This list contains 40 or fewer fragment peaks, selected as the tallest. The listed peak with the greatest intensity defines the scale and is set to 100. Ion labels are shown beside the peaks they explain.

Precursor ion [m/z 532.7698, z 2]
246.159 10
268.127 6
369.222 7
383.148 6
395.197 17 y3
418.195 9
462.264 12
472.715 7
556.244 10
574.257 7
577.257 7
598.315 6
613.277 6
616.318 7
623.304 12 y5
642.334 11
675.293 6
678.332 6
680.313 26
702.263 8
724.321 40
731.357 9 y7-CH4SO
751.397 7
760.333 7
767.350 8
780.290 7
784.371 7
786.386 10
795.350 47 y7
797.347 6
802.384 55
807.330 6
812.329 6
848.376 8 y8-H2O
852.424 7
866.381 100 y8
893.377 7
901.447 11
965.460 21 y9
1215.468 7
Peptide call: VVADGDLTM(+15.99)K
Confidence in the match: secure, 99%
Modified residues: oxidation on M9; Cleavages seen: 5 of 9; Measured neutral mass: 1063.525 Da

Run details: The protease used was trypsin. Instrument used: timsTOF Pro.